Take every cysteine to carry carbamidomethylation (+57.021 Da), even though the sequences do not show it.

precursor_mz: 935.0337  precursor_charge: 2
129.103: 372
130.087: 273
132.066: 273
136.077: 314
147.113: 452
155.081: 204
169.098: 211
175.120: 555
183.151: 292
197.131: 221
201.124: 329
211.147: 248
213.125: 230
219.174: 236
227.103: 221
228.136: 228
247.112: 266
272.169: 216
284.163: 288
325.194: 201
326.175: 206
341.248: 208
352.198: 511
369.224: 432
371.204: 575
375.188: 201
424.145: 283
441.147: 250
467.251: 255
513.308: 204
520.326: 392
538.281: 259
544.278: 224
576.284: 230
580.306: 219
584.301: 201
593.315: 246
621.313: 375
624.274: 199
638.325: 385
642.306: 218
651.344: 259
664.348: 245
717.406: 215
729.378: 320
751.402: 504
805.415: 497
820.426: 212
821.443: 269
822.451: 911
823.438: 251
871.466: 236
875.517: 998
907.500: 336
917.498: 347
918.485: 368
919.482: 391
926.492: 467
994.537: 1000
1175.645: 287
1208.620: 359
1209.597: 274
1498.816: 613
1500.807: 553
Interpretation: [Formyl]-SVRPGVAIADFVIFPPR [0.35]
Precursor neutral mass: 1868.053 Da
Fragment assignments:
129.103: 372 ?
130.087: 273 ?
132.066: 273 ?
136.077: 314 ?
147.113: 452 ?
155.081: 204 ?
169.098: 211 ?
175.120: 555 y1
183.151: 292 ?
197.131: 221 ?
201.124: 329 ?
211.147: 248 ?
213.125: 230 ?
219.174: 236 ?
227.103: 221 ?
228.136: 228 int. GVA
247.112: 266 ?
272.169: 216 y2
284.163: 288 ?
325.194: 201 ?
326.175: 206 ?
341.248: 208 ?
352.198: 511 y3-NH3
369.224: 432 y3
371.204: 575 b3
375.188: 201 ?
424.145: 283 ?
441.147: 250 ?
467.251: 255 ?
513.308: 204 ?
520.326: 392 ?
538.281: 259 ?
544.278: 224 ?
576.284: 230 ?
580.306: 219 ?
584.301: 201 ?
593.315: 246 ?
621.313: 375 ?
624.274: 199 ?
638.325: 385 ?
642.306: 218 ?
651.344: 259 ?
664.348: 245 ?
717.406: 215 ?
729.378: 320 ?
751.402: 504 ?
805.415: 497 ?
820.426: 212 ?
821.443: 269 ?
822.451: 911 ?
823.438: 251 ?
871.466: 236 ?
875.517: 998 y7
907.500: 336 ?
917.498: 347 ?
918.485: 368 ?
919.482: 391 ?
926.492: 467 precursor-NH3++
994.537: 1000 b10
1175.645: 287 ?
1208.620: 359 ?
1209.597: 274 ?
1498.816: 613 y14
1500.807: 553 b14

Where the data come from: Biological source: Homo sapiens. The digestion used trypsin. The instrument in this experiment was Q Exactive HF; ions were fragmented by HCD.